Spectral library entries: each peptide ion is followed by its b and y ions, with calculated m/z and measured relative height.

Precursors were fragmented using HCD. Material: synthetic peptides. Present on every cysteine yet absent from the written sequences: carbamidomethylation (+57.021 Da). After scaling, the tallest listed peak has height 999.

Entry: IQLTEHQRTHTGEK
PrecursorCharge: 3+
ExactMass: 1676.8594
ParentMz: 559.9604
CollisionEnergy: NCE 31
moz: [718.87, 782.89, 662.32, 242.15, 547.28, 611.80, 766.38, 434.22, 147.11, 333.18, 355.23, 956.49, 828.43, 478.75, 672.33, 571.28, 414.72, 276.16, 1093.55, 1222.59]
y: [999, 273, 271, 205, 65, 45, 40, 32, 23, 21, 19, 14, 12, 12, 11, 9, 6, 6, 5, 4]
ann: ["y12++", "y13++", "y11++", "b2", "y9++", "y10++", "b13++", "y4", "y1", "y3", "b3", "y8", "y7", "y8++", "y6", "y5", "y7++", "y2", "y9", "y10"]

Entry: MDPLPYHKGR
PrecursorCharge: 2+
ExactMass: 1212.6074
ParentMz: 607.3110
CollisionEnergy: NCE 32
moz: [757.41, 379.21, 484.28, 344.13, 967.55, 175.12, 247.07, 497.29, 660.36, 870.49, 541.79, 435.75, 232.14, 360.24, 457.21, 1082.57]
y: [999, 622, 374, 191, 152, 135, 111, 85, 71, 65, 56, 44, 42, 41, 31, 27]
ann: ["y6", "y6++", "y8++", "b3", "y8", "y1", "b2", "y4", "y5", "y7", "y9++", "y7++", "y2", "y3", "b4", "y9"]

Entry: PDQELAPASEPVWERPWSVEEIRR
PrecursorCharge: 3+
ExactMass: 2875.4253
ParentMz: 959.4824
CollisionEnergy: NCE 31
moz: [1112.07, 175.12, 470.19, 1147.59, 341.15, 654.31, 583.27, 213.09, 919.99, 664.37, 1204.13, 1273.61, 1234.59, 573.35, 1063.54, 822.40, 586.31, 444.30, 728.89]
y: [999, 563, 457, 341, 323, 241, 215, 180, 142, 139, 84, 69, 61, 57, 56, 47, 41, 38, 37]
ann: ["y18++", "y1", "b4", "y19++", "b3", "b6", "b5", "b2", "y14++", "y10++", "y20++", "b22++", "b12", "y4", "y17++", "b8", "y9++", "y3", "y11++"]

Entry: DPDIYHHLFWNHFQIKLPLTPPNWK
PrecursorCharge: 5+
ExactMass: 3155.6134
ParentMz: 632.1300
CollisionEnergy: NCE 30
moz: [641.34, 321.17, 544.29, 742.39, 328.11, 952.53, 213.09, 476.77, 991.46, 147.11, 925.92, 855.47, 982.47, 333.19, 735.71, 441.20, 760.42, 719.83, 447.24]
y: [999, 405, 297, 282, 230, 181, 152, 103, 66, 66, 65, 59, 51, 50, 48, 32, 25, 24, 23]
ann: ["y5", "y5++", "y4", "y6", "b3", "y8", "b2", "y8++", "b8", "y1", "b14++", "y7", "b15++", "y2", "b17+++", "b4", "y18+++", "b11++", "y3"]

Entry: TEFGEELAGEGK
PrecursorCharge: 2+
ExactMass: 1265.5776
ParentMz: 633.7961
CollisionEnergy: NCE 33
moz: [231.10, 1036.49, 889.43, 390.20, 461.24, 574.32, 703.36, 147.11, 204.13, 832.40, 518.75, 333.18, 378.17, 435.19, 564.23]
y: [999, 649, 546, 375, 333, 234, 231, 228, 192, 132, 104, 49, 36, 33, 23]
ann: ["b2", "y10", "y9", "y4", "y5", "y6", "y7", "y1", "y2", "y8", "y10++", "y3", "b3", "b4", "b5"]

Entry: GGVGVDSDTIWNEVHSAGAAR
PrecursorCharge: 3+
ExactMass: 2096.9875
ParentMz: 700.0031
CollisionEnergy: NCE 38
moz: [669.34, 1197.58, 532.28, 271.14, 1011.50, 214.12, 175.12, 768.41, 897.45, 445.25, 599.29, 374.21, 370.21, 1310.66, 335.17, 506.25, 246.16, 864.90, 1411.71, 807.39, 384.71, 485.24, 115.05]
y: [999, 912, 699, 660, 657, 582, 543, 457, 316, 269, 215, 202, 145, 126, 112, 107, 75, 68, 65, 63, 56, 44, 32]
ann: ["y7", "y11", "y6", "b4", "y10", "b3", "y1", "y8", "y9", "y5", "y11++", "y4", "b5", "y12", "y7++", "y10++", "y2", "y16++", "y13", "y15++", "y8++", "b6", "b2"]

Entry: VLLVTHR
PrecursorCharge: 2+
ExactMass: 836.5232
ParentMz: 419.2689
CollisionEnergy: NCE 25
moz: [625.38, 213.16, 512.29, 313.19, 413.23, 369.73, 738.46, 326.24, 175.12, 312.18, 256.65, 425.31]
y: [999, 441, 433, 249, 247, 185, 120, 102, 56, 42, 7, 6]
ann: ["y5", "b2", "y4", "y5++", "y3", "y6++", "y6", "b3", "y1", "y2", "y4++", "b4"]

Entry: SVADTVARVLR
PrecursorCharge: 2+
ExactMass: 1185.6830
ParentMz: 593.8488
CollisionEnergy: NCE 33
moz: [407.77, 175.12, 187.11, 1012.58, 500.80, 1000.59, 387.27, 258.14, 465.28, 899.49, 800.43, 550.33, 373.17, 288.20, 474.22, 814.53, 929.55, 614.41, 357.24, 307.71, 543.37, 450.25, 713.48, 400.72]
y: [999, 418, 293, 193, 138, 60, 57, 55, 54, 50, 45, 41, 38, 37, 34, 32, 28, 24, 24, 17, 12, 10, 10, 7]
ann: ["y7++", "y1", "b2", "b10", "y9++", "y9", "y3", "b3", "y8++", "b9", "b8", "y10++", "b4", "y2", "b5", "y7", "y8", "y5", "y6++", "y5++", "y4", "b9++", "y6", "b8++"]

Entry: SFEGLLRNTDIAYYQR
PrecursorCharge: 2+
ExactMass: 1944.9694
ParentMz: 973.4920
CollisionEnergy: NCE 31
moz: [813.43, 1133.56, 791.92, 175.12, 1143.54, 1480.74, 1317.68, 700.34, 629.30, 1246.64, 1771.86, 928.45, 421.17, 1029.50, 303.18, 466.24, 235.11, 650.33, 856.44, 1643.81, 803.44, 1018.53, 706.87, 917.48, 364.15]
y: [999, 901, 855, 344, 252, 228, 223, 148, 143, 135, 121, 119, 115, 105, 104, 98, 94, 77, 74, 70, 63, 51, 50, 46, 41]
ann: ["y6", "b10", "y13++", "y1", "y9", "b13", "b12", "y5", "y4", "b11", "b15", "y7", "b4", "y8", "y2", "y3", "b2", "y10++", "y14++", "b14", "b7", "b9", "y11++", "b8", "b3"]

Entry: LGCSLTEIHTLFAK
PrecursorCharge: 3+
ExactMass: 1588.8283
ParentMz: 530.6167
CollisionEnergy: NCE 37
moz: [716.41, 1059.58, 579.35, 218.15, 147.11, 171.11, 365.22, 829.49, 530.30, 958.54, 478.30, 358.71, 331.14, 1259.70, 415.25, 630.35, 586.84, 1172.67, 479.77, 418.18, 738.88, 1112.54, 710.37, 183.11, 761.35]
y: [999, 788, 742, 610, 574, 573, 507, 490, 486, 389, 359, 243, 224, 207, 166, 161, 158, 153, 82, 46, 45, 41, 39, 24, 22]
ann: ["y6", "y9", "y5", "y2", "y1", "b2", "y3", "y7", "y9++", "y8", "y4", "y6++", "b3", "y11", "y7++", "y11++", "y10++", "y10", "y8++", "b4", "y13++", "b10", "y12++", "y3++", "b7"]

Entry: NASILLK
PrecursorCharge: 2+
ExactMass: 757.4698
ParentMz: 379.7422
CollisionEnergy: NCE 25
moz: [573.40, 260.20, 373.28, 186.09, 147.11, 644.43, 486.36, 273.12, 243.69, 499.29]
y: [999, 516, 398, 336, 302, 271, 212, 33, 14, 13]
ann: ["y5", "y2", "y3", "b2", "y1", "y6", "y4", "b3", "y4++", "b5"]

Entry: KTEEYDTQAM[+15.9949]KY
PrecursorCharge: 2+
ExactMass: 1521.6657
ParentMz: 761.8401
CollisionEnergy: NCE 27
moz: [310.18, 1213.50, 766.33, 1066.47, 757.35, 1394.58, 995.43, 1293.53, 457.21, 1035.45, 528.25, 872.38, 651.30, 671.30, 1164.49, 488.24, 230.15, 533.74, 867.37, 359.19, 656.31, 607.26, 498.22, 182.08, 697.79, 1341.60]
y: [999, 966, 896, 750, 696, 655, 484, 481, 434, 421, 397, 389, 338, 330, 275, 275, 260, 200, 191, 179, 141, 110, 91, 55, 51, 38]
ann: ["y2", "b10", "b6", "b9", "y6", "y11", "b8", "y10", "y3", "y8", "y4", "y7", "b5", "b11++", "y9", "b4", "b2", "b9++", "b7", "b3", "y5", "b10++", "b8++", "y1", "y11++", "b11"]

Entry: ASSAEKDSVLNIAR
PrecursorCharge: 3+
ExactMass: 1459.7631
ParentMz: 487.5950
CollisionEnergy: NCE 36
moz: [473.28, 586.37, 887.49, 772.47, 175.12, 159.08, 246.16, 359.24, 776.34, 1015.59, 685.44, 508.30, 651.85, 689.31, 875.41, 1144.63, 446.19, 695.37, 608.34, 572.82, 246.11, 574.28]
y: [999, 853, 610, 364, 318, 289, 280, 266, 198, 142, 119, 117, 96, 79, 72, 51, 43, 34, 20, 17, 17, 16]
ann: ["y4", "y5", "y8", "y7", "y1", "b2", "y2", "y3", "b8", "y9", "y6", "y9++", "y12++", "b7", "b9", "y10", "b5", "y13++", "y11++", "y10++", "b3", "b6"]

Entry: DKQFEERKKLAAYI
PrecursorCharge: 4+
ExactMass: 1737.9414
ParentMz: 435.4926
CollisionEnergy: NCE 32
moz: [132.10, 536.62, 482.27, 244.13, 372.19, 722.90, 687.38, 651.86, 295.17, 519.26, 595.32, 458.59, 499.28, 610.85, 648.30, 684.39, 456.59, 397.22, 437.24]
y: [999, 626, 364, 344, 227, 181, 104, 96, 57, 49, 33, 31, 29, 29, 26, 20, 13, 7, 7]
ann: ["y1", "b13+++", "b12+++", "b2", "b3", "b12++", "b11++", "b10++", "y2", "b4", "b9++", "b11+++", "y12+++", "y10++", "b5", "y11++", "y11+++", "b9+++", "y4"]